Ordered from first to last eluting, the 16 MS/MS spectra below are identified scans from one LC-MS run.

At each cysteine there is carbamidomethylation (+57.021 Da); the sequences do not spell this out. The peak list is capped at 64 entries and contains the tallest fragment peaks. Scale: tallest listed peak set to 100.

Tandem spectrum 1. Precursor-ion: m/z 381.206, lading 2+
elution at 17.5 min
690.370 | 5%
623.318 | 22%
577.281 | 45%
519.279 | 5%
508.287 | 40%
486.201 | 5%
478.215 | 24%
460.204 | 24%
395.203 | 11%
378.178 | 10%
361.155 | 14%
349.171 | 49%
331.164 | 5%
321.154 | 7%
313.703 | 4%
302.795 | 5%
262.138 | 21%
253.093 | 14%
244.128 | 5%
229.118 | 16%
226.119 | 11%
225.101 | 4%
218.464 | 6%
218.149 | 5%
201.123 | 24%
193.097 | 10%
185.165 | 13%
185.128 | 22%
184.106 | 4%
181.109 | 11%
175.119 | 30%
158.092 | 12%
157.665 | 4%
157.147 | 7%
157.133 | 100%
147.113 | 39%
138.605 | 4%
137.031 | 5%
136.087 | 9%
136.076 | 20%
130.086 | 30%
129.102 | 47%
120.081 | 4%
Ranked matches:
  ALVESDK, confident
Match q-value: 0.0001
Interpreted peaks: 129.102 -> y1-18; 130.086 -> y1-17; 147.113 -> y1; 157.133 -> a2; 185.128 -> b2; 201.123 -> internal-VE-28; 229.118 -> internal-VE; 244.128 -> y2-18; 262.138 -> y2; 331.164 -> y3-18; 349.171 -> y3; 460.204 -> y4-18; 478.215 -> y4; 577.281 -> y5; 690.370 -> y6

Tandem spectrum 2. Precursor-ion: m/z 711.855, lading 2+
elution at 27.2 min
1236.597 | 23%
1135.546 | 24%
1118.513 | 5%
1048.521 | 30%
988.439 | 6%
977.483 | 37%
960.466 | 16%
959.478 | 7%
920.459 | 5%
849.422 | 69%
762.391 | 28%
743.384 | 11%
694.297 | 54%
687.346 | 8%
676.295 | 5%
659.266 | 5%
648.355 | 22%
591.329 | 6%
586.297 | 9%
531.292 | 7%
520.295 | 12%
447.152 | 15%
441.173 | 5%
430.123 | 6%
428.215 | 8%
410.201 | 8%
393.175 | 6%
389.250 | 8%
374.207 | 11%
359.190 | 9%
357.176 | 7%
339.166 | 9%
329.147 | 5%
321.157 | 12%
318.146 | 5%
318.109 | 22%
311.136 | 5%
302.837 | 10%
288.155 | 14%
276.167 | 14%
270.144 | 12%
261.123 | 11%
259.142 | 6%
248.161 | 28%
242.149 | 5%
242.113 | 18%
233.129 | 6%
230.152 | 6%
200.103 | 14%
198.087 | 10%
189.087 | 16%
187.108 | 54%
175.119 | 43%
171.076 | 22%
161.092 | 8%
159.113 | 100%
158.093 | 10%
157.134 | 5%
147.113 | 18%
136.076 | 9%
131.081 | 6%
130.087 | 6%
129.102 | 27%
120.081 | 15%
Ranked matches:
  SVTSAQSNGAMLTR, confident
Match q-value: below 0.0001
Interpreted peaks: 158.093 -> y1-17; 159.113 -> a2; 161.092 -> internal-TS-28; 171.076 -> internal-TS-18; 175.119 -> y1; 187.108 -> b2; 189.087 -> internal-TS; 200.103 -> internal-AQ; 259.142 -> y2-17; 270.144 -> b3-18; 276.167 -> y2; 288.155 -> b3; 357.176 -> b4-18; 359.190 -> internal-VTSA; 389.250 -> y3; 428.215 -> b5-18; 520.295 -> y4; 591.329 -> y5; 648.355 -> y6; 762.391 -> y7; 849.422 -> y8; 959.478 -> y9-18; 960.466 -> y9-17; 977.483 -> y9; 1048.521 -> y10; 1135.546 -> y11; 1236.597 -> y12

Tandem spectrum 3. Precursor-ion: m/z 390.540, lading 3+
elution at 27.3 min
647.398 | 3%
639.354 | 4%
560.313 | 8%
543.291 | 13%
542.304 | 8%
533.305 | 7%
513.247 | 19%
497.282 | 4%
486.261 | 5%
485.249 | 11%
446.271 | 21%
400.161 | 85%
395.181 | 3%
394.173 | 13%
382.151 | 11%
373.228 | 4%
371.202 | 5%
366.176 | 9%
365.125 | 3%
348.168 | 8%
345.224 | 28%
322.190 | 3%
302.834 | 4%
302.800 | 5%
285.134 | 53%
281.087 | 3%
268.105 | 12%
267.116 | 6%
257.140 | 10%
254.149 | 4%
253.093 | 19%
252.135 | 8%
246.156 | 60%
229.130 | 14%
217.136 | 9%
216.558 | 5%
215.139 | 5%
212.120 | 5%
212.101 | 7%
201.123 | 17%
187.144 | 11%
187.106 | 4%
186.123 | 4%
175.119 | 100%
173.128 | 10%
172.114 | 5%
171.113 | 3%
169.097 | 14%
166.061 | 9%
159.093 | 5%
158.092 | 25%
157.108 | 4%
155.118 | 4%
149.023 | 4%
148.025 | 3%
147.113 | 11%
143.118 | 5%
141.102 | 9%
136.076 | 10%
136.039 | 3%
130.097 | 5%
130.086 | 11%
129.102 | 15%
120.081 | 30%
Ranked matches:
  FHDIPNTVAR, confident
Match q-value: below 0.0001
Interpreted peaks: 120.081 -> imm. F; 143.118 -> internal-VA-28; 157.108 -> y1-18; 158.092 -> y1-17; 171.113 -> internal-VA; 173.128 -> internal-TV-28; 175.119 -> y1; 201.123 -> internal-TV; 212.101 -> internal-PN; 229.130 -> y2-17; 246.156 -> y2; 253.093 -> internal-HD; 257.140 -> a2; 285.134 -> b2; 345.224 -> y3; 366.176 -> internal-HDI; 382.151 -> b3-18; 400.161 -> b3; 446.271 -> y4; 485.249 -> a4; 513.247 -> b4; 542.304 -> y5-18; 543.291 -> y5-17; 560.313 -> y5; 639.354 -> y6-18

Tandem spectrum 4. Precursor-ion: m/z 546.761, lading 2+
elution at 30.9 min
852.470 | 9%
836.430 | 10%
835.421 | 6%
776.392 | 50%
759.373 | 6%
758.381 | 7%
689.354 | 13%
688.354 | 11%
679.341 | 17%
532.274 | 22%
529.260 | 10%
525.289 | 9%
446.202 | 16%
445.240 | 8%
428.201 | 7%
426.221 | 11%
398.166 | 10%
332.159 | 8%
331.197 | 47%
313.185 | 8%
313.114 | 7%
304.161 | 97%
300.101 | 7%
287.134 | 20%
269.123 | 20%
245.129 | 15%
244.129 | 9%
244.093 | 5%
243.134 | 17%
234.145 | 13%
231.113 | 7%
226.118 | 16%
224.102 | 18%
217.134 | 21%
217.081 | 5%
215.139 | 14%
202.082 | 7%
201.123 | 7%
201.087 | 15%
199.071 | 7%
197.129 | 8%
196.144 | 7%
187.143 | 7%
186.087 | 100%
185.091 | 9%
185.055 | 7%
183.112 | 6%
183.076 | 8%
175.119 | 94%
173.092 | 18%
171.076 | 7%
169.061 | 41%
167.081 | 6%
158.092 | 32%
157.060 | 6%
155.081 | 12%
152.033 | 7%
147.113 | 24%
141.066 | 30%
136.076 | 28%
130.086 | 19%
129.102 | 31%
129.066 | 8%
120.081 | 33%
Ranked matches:
  ANMPFSNPSK, confident
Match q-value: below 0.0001
Interpreted peaks: 120.081 -> imm. F; 129.102 -> y1-18; 130.086 -> y1-17; 147.113 -> y1; 158.092 -> a2; 169.061 -> b2-17; 186.087 -> b2; 234.145 -> y2; 300.101 -> b3-17; 313.185 -> y3-18; 331.197 -> y3; 332.159 -> internal-PFS; 445.240 -> y4; 446.202 -> internal-PFSN; 532.274 -> y5; 679.341 -> y6; 758.381 -> y7-18; 759.373 -> y7-17; 776.392 -> y7

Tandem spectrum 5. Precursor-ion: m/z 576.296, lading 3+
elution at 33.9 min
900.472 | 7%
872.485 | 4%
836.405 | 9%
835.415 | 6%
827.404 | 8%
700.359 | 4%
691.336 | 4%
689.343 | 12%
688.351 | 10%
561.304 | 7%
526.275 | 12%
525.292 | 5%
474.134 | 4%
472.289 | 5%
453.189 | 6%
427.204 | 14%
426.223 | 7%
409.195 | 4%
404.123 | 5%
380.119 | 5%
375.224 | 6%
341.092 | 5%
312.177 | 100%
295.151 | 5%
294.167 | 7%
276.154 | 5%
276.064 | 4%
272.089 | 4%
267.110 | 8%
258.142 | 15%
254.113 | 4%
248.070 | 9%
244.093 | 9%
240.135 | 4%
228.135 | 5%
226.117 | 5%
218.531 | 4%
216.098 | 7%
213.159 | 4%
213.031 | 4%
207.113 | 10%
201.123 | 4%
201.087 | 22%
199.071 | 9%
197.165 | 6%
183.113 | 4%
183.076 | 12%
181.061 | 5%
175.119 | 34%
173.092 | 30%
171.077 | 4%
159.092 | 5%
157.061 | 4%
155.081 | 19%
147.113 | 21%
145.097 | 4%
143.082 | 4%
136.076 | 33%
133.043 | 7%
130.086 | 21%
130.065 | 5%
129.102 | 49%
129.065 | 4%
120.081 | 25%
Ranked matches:
  KLNTQDTVHEWVEK, probable
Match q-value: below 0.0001
Interpreted peaks: 129.102 -> y1-18; 130.086 -> y1-17; 147.113 -> y1; 159.092 -> imm. W; 258.142 -> y2-18; 276.154 -> y2; 375.224 -> y3; 561.304 -> y4; 700.359 -> b6; 827.404 -> y6; 872.485 -> a8; 900.472 -> b8
Another precursor seems to contribute: EAAESCDQFYVNHR, charge 3, m/z 575.91; its peaks: 175.119 -> y1; 201.087 -> b2; 312.177 -> y2; 426.223 -> y3; 525.292 -> y4; 688.351 -> y5; 835.415 -> y6

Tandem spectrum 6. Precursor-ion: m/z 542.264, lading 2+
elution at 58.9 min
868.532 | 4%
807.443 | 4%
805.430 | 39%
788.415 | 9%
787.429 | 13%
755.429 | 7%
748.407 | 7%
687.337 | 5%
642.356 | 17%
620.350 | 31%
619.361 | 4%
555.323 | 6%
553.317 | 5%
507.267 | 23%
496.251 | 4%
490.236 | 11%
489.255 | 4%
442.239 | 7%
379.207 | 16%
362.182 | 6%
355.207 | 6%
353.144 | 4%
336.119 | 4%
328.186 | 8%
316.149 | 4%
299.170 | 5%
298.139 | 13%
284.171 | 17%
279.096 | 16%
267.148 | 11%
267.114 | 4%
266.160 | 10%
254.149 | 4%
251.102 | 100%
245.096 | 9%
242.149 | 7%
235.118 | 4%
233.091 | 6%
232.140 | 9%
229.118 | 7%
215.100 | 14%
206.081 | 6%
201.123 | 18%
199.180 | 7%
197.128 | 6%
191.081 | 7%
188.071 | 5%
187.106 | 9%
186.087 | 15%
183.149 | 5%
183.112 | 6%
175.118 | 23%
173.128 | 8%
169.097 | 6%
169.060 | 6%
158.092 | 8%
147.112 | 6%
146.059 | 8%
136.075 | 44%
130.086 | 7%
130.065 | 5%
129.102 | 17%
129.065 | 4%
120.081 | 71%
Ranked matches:
  DYGQIQFGR, confident
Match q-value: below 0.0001
Interpreted peaks: 120.081 -> imm. F; 136.075 -> imm. Y; 158.092 -> y1-17; 175.118 -> y1; 186.087 -> internal-GQ; 232.140 -> y2; 242.149 -> internal-QI; 251.102 -> a2; 279.096 -> b2; 299.170 -> internal-GQI; 336.119 -> b3; 362.182 -> y3-17; 379.207 -> y3; 489.255 -> y4-18; 490.236 -> y4-17; 507.267 -> y4; 620.350 -> y5; 748.407 -> y6; 805.430 -> y7
Another precursor seems to contribute: VDLLSLSAHK, charge 2, m/z 541.81; its peaks: 147.112 -> y1; 215.100 -> b2; 284.171 -> y2; 328.186 -> b3; 355.207 -> y3; 442.239 -> y4; 555.323 -> y5; 642.356 -> y6

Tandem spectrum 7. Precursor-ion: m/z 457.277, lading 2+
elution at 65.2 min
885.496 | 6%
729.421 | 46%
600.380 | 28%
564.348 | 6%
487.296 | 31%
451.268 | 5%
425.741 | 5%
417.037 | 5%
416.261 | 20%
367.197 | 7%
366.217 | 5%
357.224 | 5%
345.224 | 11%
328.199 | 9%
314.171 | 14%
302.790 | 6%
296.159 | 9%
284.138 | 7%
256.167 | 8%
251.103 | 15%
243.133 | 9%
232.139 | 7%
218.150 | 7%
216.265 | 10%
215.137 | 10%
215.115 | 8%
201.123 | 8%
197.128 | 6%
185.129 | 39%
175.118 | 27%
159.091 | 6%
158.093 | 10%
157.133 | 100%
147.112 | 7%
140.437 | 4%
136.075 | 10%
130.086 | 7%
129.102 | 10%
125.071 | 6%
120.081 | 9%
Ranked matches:
  AIELAALGR, confident
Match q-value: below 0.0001
Interpreted peaks: 157.133 -> a2; 158.093 -> y1-17; 175.118 -> y1; 185.129 -> b2; 215.115 -> y2-17; 215.137 -> internal-IE-28; 232.139 -> y2; 243.133 -> internal-IE; 256.167 -> internal-LAA; 296.159 -> b3-18; 314.171 -> b3; 328.199 -> y3-17; 345.224 -> y3; 416.261 -> y4; 487.296 -> y5; 600.380 -> y6; 729.421 -> y7

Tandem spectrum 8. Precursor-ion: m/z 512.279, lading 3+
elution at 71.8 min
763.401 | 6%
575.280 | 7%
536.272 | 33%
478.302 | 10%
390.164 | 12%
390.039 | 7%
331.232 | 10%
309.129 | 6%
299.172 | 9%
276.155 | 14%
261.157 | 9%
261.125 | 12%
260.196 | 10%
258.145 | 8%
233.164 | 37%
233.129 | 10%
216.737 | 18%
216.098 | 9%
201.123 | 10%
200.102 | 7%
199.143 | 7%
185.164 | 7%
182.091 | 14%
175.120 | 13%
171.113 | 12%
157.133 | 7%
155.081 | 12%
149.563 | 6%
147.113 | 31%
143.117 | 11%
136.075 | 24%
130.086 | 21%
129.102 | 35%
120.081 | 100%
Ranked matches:
  QAVTNSQNTLFAIK, probable
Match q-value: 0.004
Interpreted peaks: 120.081 -> imm. F; 129.102 -> y1-18; 130.086 -> y1-17; 147.113 -> y1; 182.091 -> b2-18; 200.102 -> b2; 260.196 -> y2; 299.172 -> b3; 331.232 -> y3; 478.302 -> y4

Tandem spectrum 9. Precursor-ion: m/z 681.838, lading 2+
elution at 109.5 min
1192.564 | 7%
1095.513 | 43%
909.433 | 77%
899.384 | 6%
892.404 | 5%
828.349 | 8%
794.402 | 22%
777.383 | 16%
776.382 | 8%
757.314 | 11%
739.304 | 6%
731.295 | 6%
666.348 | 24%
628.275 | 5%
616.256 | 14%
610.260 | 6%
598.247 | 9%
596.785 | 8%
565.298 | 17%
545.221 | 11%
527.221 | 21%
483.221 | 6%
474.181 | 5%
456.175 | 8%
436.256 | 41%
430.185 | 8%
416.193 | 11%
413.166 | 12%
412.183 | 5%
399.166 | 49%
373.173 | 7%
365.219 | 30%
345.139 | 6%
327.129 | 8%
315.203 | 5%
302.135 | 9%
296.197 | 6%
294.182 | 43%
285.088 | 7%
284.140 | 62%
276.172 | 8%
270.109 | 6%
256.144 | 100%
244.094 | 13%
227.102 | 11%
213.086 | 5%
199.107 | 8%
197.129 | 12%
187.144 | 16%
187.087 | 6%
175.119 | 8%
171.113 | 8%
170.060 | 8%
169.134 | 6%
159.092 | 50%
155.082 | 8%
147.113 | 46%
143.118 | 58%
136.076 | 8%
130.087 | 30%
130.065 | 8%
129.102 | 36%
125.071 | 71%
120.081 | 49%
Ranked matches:
  GLPWDQTEAAFK, confident
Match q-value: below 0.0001
Interpreted peaks: 120.081 -> imm. F; 129.102 -> y1-18; 130.087 -> y1-17; 143.118 -> a2; 147.113 -> y1; 159.092 -> imm. W; 171.113 -> b2; 244.094 -> internal-DQ; 256.144 -> internal-PW-28; 276.172 -> y2-18; 284.140 -> internal-PW; 294.182 -> y2; 302.135 -> internal-TEA; 327.129 -> internal-DQT-18; 345.139 -> internal-DQT; 365.219 -> y3; 373.173 -> internal-TEAA; 399.166 -> internal-PWD; 436.256 -> y4; 474.181 -> internal-DQTE; 565.298 -> y5; 596.785 -> y10(2+); 628.275 -> internal-PWDQT; 666.348 -> y6; 757.314 -> internal-PWDQTE; 777.383 -> y7-17; 794.402 -> y7; 892.404 -> y8-17; 909.433 -> y8; 1095.513 -> y9; 1192.564 -> y10

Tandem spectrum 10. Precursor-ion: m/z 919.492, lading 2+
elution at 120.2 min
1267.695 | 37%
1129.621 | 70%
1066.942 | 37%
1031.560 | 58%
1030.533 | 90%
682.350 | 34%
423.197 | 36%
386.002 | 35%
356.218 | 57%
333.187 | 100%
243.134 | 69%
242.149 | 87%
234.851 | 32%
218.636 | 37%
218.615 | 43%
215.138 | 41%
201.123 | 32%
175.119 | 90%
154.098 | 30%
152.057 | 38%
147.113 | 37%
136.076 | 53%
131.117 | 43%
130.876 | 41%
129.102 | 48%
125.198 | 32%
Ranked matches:
  LQQTTHVLENLLDSAR, probable
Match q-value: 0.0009
Interpreted peaks: 175.119 -> y1; 242.149 -> b2; 333.187 -> y3; 1030.533 -> y9; 1129.621 -> y10

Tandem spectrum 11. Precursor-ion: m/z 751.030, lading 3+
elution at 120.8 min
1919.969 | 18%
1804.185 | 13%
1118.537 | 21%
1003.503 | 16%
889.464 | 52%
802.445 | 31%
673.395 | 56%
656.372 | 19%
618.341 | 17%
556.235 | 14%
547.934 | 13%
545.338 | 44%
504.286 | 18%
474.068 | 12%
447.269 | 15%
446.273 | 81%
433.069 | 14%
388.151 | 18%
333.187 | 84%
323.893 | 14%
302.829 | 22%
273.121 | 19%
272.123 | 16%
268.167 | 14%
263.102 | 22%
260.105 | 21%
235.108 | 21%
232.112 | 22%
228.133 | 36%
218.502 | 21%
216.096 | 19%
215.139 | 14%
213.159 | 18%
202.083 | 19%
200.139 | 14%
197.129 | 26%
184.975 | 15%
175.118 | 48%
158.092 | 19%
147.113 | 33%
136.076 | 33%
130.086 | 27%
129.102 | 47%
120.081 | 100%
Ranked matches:
  FDSNACVLLNNNSEQVIGTR, probable
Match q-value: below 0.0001
Interpreted peaks: 120.081 -> imm. F; 158.092 -> y1-17; 175.118 -> y1; 200.139 -> internal-LN-28; 202.083 -> internal-SN; 213.159 -> internal-VL; 228.133 -> internal-LN; 232.112 -> internal-CV-28; 235.108 -> a2; 260.105 -> internal-CV; 263.102 -> b2; 273.121 -> internal-SNA; 333.187 -> y3; 446.273 -> y4; 545.338 -> y5; 656.372 -> y6-17; 673.395 -> y6; 802.445 -> y7; 889.464 -> y8; 1003.503 -> y9

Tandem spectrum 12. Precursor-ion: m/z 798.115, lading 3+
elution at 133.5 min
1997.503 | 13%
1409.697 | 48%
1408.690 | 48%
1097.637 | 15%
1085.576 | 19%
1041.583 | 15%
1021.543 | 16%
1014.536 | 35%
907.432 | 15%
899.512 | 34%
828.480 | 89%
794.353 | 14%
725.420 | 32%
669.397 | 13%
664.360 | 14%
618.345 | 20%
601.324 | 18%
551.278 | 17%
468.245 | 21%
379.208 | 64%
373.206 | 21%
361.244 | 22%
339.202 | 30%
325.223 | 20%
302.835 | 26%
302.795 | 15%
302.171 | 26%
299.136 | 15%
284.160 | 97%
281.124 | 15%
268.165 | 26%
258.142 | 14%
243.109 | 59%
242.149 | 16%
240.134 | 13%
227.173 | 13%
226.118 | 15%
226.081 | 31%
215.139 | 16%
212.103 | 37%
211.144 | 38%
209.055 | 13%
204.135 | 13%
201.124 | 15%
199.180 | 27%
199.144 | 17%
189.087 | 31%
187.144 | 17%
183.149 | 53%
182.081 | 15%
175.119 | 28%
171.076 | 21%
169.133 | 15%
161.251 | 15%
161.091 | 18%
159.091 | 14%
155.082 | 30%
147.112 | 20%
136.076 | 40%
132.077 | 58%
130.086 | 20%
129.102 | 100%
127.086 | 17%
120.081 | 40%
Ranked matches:
  STIAPVKEITGPLADAPIQETIK, confident
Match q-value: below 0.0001
Interpreted peaks: 129.102 -> y1-18; 130.086 -> y1-17; 147.112 -> y1; 161.091 -> a2; 171.076 -> b2-18; 189.087 -> b2; 268.165 -> internal-APV; 284.160 -> b3-18; 302.171 -> b3; 325.223 -> internal-PVK; 339.202 -> internal-PIQ; 361.244 -> y3; 373.206 -> b4; 468.245 -> internal-PIQE; 601.324 -> y5-17; 618.345 -> y5; 828.480 -> y7; 899.512 -> y8; 1014.536 -> y9; 1085.576 -> y10

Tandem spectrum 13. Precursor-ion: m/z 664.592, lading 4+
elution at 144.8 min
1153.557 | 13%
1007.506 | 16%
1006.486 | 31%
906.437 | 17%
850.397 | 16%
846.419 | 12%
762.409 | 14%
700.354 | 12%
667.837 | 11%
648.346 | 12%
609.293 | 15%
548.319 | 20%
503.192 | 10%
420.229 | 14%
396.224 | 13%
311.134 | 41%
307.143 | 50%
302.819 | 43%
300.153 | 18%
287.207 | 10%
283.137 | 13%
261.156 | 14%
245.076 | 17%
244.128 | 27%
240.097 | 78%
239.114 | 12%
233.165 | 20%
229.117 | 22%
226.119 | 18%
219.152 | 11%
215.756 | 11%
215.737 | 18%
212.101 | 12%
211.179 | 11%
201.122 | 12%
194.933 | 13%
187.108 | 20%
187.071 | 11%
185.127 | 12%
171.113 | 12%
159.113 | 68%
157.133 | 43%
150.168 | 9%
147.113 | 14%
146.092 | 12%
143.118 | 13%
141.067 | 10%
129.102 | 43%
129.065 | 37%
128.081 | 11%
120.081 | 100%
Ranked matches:
  QQAIDAVEQHGIVFIDEVDKICK, probable
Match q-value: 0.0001
Interpreted peaks: 120.081 -> imm. F; 129.102 -> y1-18; 147.113 -> y1; 239.114 -> b2-18; 240.097 -> b2-17; 300.153 -> internal-AID; 307.143 -> y2; 311.134 -> b3-17; 420.229 -> y3; 548.319 -> y4; 609.293 -> b6-18; 762.409 -> y6; 1006.486 -> y8

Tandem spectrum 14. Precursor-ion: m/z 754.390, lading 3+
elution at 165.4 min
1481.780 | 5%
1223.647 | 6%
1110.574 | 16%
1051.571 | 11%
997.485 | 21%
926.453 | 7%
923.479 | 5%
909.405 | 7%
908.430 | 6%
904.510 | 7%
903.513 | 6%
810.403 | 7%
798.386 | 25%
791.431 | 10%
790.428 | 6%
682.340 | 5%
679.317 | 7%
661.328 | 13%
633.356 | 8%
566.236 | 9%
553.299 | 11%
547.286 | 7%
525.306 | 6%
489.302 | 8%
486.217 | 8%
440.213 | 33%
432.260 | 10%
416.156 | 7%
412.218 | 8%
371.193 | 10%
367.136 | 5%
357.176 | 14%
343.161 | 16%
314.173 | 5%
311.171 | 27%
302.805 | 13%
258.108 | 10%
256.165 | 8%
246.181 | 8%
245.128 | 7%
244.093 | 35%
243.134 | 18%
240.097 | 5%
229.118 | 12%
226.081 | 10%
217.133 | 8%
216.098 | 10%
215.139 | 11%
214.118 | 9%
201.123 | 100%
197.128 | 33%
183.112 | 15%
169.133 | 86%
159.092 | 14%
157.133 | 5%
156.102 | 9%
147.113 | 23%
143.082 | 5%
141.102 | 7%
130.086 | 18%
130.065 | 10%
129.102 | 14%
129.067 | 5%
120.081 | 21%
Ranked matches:
  DLPVNEIEQLLAQHNDWVK, confident
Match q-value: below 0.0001
Interpreted peaks: 129.102 -> y1-18; 130.086 -> y1-17; 147.113 -> y1; 159.092 -> imm. W; 201.123 -> a2; 229.118 -> b2; 246.181 -> y2; 311.171 -> internal-PVN; 343.161 -> internal-VNE; 357.176 -> internal-NEI; 367.136 -> internal-HND; 371.193 -> internal-IEQ; 416.156 -> internal-NDW; 432.260 -> y3; 440.213 -> internal-PVNE; 486.217 -> internal-NEIE; 547.286 -> y4; 553.299 -> internal-PVNEI; 661.328 -> y5; 682.340 -> internal-PVNEIE; 798.386 -> y6; 908.430 -> y7-18; 926.453 -> y7; 997.485 -> y8; 1110.574 -> y9; 1223.647 -> y10
Another precursor seems to contribute: AAIEAFIDSVTGALK, charge 2, m/z 753.41; its peaks: 143.082 -> b2; 256.165 -> b3; 489.302 -> y5; 790.428 -> y8; 903.513 -> y9

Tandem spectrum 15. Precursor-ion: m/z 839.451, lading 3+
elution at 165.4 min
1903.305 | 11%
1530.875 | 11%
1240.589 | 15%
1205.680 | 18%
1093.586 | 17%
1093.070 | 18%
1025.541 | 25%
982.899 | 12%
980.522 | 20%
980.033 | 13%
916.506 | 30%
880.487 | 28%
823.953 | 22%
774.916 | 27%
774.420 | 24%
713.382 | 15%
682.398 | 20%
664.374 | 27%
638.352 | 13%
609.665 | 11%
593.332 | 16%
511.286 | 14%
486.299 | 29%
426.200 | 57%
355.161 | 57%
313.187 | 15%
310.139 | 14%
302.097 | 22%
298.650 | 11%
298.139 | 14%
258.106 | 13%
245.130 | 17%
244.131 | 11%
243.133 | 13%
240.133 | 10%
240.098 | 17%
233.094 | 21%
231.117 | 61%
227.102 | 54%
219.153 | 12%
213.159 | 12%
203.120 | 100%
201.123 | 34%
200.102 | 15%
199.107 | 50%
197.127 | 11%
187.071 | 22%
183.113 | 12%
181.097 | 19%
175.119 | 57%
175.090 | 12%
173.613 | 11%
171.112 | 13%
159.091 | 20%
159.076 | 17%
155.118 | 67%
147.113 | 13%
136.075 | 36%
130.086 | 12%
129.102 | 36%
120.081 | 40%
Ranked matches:
  VMTPEQAIVAGVDYMVIGRPITR, probable
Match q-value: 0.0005
Interpreted peaks: 136.075 -> imm. Y; 175.119 -> y1; 203.120 -> a2; 231.117 -> b2; 313.187 -> y5-17(2+); 355.161 -> internal-PEQ; 426.200 -> internal-PEQA; 486.299 -> y4; 638.352 -> internal-PEQAIV; 682.398 -> y6-17; 774.420 -> y14(2+); 774.916 -> y14(2+) M+1; 823.953 -> y15(2+); 880.487 -> y16(2+); 980.033 -> y18(2+); 1205.680 -> y10

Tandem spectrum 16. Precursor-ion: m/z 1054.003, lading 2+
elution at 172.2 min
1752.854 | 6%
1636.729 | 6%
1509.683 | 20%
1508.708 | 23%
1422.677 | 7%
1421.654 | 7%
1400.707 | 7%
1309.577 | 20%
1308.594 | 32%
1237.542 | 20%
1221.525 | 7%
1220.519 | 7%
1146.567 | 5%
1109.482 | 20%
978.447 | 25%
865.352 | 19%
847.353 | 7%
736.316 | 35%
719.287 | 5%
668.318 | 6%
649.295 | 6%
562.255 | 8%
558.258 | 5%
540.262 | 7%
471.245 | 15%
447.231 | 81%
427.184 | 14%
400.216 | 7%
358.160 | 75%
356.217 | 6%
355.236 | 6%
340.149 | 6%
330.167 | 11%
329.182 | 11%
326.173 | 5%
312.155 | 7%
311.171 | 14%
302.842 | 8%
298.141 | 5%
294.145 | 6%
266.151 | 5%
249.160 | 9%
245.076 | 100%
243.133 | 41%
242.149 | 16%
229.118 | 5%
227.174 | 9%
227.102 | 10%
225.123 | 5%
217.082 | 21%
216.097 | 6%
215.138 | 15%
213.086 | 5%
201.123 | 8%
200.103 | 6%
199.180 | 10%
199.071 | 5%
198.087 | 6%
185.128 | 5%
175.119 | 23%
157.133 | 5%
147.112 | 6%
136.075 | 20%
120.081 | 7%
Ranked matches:
  DEILQSLAQMLESSDGSQR, confident
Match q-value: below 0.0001
Interpreted peaks: 157.133 -> internal-LA-28; 175.119 -> y1; 185.128 -> internal-LA; 198.087 -> internal-QS-18; 199.180 -> internal-IL-28; 200.103 -> internal-AQ; 201.123 -> internal-SL; 215.138 -> internal-EI-28; 216.097 -> internal-QS; 217.082 -> a2; 225.123 -> internal-EI-18; 227.174 -> internal-IL; 242.149 -> internal-LQ; 243.133 -> internal-EI; 245.076 -> b2; 311.171 -> internal-LQS-18; 329.182 -> internal-LQS; 330.167 -> a3; 340.149 -> b3-18; 355.236 -> internal-ILQ; 356.217 -> internal-EIL; 358.160 -> b3; 400.216 -> internal-QSLA; 447.231 -> y4; 471.245 -> b4; 562.255 -> y5; 649.295 -> y6; 668.318 -> b6-18; 719.287 -> y7-17; 736.316 -> y7; 847.353 -> y8-18; 865.352 -> y8; 978.447 -> y9; 1109.482 -> y10; 1220.519 -> y11-17; 1221.525 -> y11-17 M+1; 1237.542 -> y11; 1308.594 -> y12; 1421.654 -> y13; 1508.708 -> y14; 1636.729 -> y15

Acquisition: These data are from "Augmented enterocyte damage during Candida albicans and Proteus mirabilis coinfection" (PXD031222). Species in the dataset: Candida albicans and Proteus mirabilis HI4320. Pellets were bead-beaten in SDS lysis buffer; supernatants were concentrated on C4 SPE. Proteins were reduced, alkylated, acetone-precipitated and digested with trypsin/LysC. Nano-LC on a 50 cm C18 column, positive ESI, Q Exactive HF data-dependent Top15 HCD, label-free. Sample conditions: strain: HI4320; medium: KBM cell culture medium; treatment: none (unconditioned medium); time: 5 h. Digestion of the proteins employed trypsin. Source instrument: Q Exactive HF.